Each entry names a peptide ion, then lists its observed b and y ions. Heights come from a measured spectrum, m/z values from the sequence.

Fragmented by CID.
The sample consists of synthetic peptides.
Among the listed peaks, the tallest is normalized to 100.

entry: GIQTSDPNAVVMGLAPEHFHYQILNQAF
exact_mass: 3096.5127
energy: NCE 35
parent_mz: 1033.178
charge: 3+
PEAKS
* m=299.171;h=3 <b3>
* m=365.182;h=3 <y3>
* m=400.219;h=9 <b4>
* m=479.225;h=3 <y4>
* m=487.251;h=6 <b5>
* m=567.291;h=3 <y9++>
* m=592.309;h=5 <y5>
* m=602.278;h=15 <b6>
* m=640.825;h=1 <y10++>
* m=699.331;h=2 <b7>
* m=705.393;h=4 <y6>
* m=709.354;h=2 <y11++>
* m=813.374;h=2 <b8>
* m=822.402;h=18 <y13++>
* m=833.452;h=13 <y7>
* m=857.920;h=6 <y14++>
* m=884.411;h=7 <b9>
* m=914.462;h=3 <y15++>
* m=942.973;h=20 <y16++>
* m=983.479;h=7 <b10>
* m=996.515;h=4 <y8>
* m=1008.493;h=15 <y17++>
* m=1051.510;h=1 <b20++>
* m=1058.028;h=10 <y18++>
* m=1082.548;h=3 <b11>
* m=1107.562;h=15 <y19++>
* m=1133.042;h=2 <b21++>
* m=1133.574;h=5 <y9>
* m=1143.080;h=9 <y20++>
* m=1197.071;h=4 <b22++>
* m=1200.102;h=3 <y21++>
* m=1213.588;h=3 <b12>
* m=1253.613;h=6 <b23++>
* m=1270.610;h=2 <b13>
* m=1280.642;h=2 <y10>
* m=1349.658;h=100 <y24++>
* m=1367.176;h=3 <b25++>
* m=1383.694;h=8 <b14>
* m=1417.701;h=2 <y11>
* m=1431.206;h=3 <b26++>
* m=1454.731;h=4 <b15>
* m=1464.211;h=2 <y26++>
* m=1466.724;h=2 <b27++>
* m=1520.753;h=1 <y27++>
* m=1546.744;h=2 <y12>
* m=1551.784;h=1 <b16>
* m=1643.797;h=7 <y13>
* m=1680.826;h=1 <b17>
* m=1714.834;h=2 <y14>
* m=1827.918;h=1 <y15>
* m=1884.939;h=1 <y16>

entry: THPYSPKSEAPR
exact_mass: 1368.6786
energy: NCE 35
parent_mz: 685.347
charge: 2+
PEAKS
* m=239.114;h=17 <b2>
* m=272.172;h=1 <y2>
* m=336.167;h=1 <b3>
* m=342.161;h=1 <b6++>
* m=343.209;h=4 <y3>
* m=344.193;h=1 <y6++>
* m=392.719;h=1 <y7++>
* m=436.235;h=3 <y8++>
* m=472.251;h=1 <y4>
* m=499.230;h=1 <b4>
* m=517.767;h=1 <y9++>
* m=559.283;h=2 <y5>
* m=566.293;h=100 <y10++>
* m=586.262;h=3 <b5>
* m=598.291;h=1 <b11++>
* m=634.823;h=2 <y11++>
* m=784.431;h=10 <y7>
* m=811.410;h=1 <b7>
* m=871.463;h=6 <y8>
* m=898.442;h=1 <b8>
* m=1027.484;h=4 <b9>
* m=1034.526;h=3 <y9>
* m=1098.521;h=1 <b10>
* m=1131.579;h=83 <y10>
* m=1195.574;h=1 <b11>

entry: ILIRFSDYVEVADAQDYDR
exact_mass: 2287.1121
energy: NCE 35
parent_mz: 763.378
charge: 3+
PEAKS
* m=227.108;h=3 <y3++>
* m=227.175;h=3 <b2>
* m=290.146;h=6 <y2>
* m=322.218;h=1 <b5++>
* m=340.259;h=4 <b3>
* m=384.170;h=6 <y6++>
* m=423.248;h=4 <b7++>
* m=441.683;h=5 <y7++>
* m=453.209;h=15 <y3>
* m=477.202;h=6 <y8++>
* m=496.361;h=5 <b4>
* m=504.779;h=7 <b8++>
* m=526.736;h=14 <y9++>
* m=554.313;h=17 <b9++>
* m=568.236;h=45 <y4>
* m=591.257;h=15 <y10++>
* m=618.835;h=73 <b10++>
* m=640.791;h=13 <y11++>
* m=643.429;h=6 <b5>
* m=668.369;h=100 <b11++>
* m=696.295;h=61 <y5>
* m=703.888;h=47 <b12++>
* m=722.323;h=10 <y12++>
* m=730.461;h=40 <b6>
* m=767.332;h=4 <y6>
* m=779.836;h=3 <y13++>
* m=796.920;h=46 <b14++>
* m=845.488;h=7 <b7>
* m=860.949;h=31 <b15++>
* m=882.359;h=86 <y7>
* m=896.887;h=11 <y15++>
* m=918.462;h=25 <b16++>
* m=953.396;h=50 <y8>
* m=974.937;h=43 <y16++>
* m=1008.551;h=17 <b8>
* m=1052.464;h=12 <y9>
* m=1088.021;h=16 <y18++>
* m=1107.620;h=18 <b9>
* m=1181.507;h=9 <y10>
* m=1236.662;h=23 <b10>
* m=1280.575;h=1 <y11>
* m=1335.731;h=6 <b11>
* m=1406.768;h=3 <b12>
* m=1592.832;h=1 <b14>